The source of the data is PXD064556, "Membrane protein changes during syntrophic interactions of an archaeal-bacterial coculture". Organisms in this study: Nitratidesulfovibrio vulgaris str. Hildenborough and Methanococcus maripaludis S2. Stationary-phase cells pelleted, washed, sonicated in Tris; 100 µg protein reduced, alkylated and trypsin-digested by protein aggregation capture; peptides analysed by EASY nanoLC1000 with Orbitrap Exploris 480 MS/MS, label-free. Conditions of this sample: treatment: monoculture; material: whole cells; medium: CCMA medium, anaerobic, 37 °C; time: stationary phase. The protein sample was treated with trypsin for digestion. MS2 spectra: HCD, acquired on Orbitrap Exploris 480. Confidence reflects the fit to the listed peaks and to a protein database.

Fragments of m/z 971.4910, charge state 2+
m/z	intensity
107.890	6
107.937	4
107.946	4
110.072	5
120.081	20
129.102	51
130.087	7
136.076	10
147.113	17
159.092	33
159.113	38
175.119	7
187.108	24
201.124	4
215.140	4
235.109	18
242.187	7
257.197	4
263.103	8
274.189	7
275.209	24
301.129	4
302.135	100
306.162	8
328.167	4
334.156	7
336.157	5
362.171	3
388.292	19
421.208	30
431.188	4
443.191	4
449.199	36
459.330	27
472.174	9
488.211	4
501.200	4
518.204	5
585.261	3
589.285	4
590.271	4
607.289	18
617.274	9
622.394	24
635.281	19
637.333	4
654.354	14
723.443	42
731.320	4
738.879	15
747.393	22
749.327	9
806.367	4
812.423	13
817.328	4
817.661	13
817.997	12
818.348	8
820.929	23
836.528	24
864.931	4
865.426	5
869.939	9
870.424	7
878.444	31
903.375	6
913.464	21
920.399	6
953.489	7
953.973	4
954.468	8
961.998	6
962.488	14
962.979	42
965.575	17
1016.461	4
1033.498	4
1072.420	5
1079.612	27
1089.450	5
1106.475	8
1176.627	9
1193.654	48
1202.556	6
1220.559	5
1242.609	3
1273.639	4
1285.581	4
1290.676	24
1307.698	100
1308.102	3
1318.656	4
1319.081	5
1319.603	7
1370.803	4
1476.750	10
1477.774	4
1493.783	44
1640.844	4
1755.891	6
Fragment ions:
imm F: 120.08
y(1)-H2O: 129.10
y(1)-NH3: 130.09
imm Y: 136.08
y(1): 147.11
imm W: 159.09
a(2): 159.11
b(2): 187.11
internal IT: 215.14
internal YA: 235.11
internal LK: 242.19
y(2)-H2O: 257.20
internal DF: 263.10
y(2): 275.21
internal WN: 301.13
b(3): 302.14
internal FW-CO: 306.16
internal FW: 334.16
internal TYA: 336.16
internal VDF: 362.17
y(3): 388.29
a(4): 421.21
b(4)-H2O: 431.19
b(4): 449.20
y(4): 459.33
a(5): 607.29
b(5)-H2O: 617.27
y(5): 622.39
b(5): 635.28
y(11)++: 654.35
y(6): 723.44
b(6)-H2O: 731.32
y(12)-NH3++: 738.88
y(12)++: 747.39
b(6): 749.33
y(13)-NH3++: 812.42
y(13)++: 820.93
y(7): 836.53
y(14)++: 878.44
prec-H2O++: 962.49
prec-NH3++: 962.98
y(8): 965.58
y(9): 1079.61
y(10)-NH3: 1176.63
y(10): 1193.65
y(11)-NH3: 1290.68
y(11): 1307.70
y(12)-NH3: 1476.75
y(12): 1493.78
y(13): 1640.84
y(14): 1755.89
Matches:
1. SVDFWNNNEITYALKK - very high
Modified residues: none | Theoretical neutral mass: 1940.9632 Da | Precursor mass error: +2.2 ppm | Intensity explained: 80% | Cleavages seen: 14 of 15 | From protein: Methyl coenzyme M reductase, component A2 (atwA, Q6LZK7) | Protein positions: 95-110 | Order taken from the database: S1-V2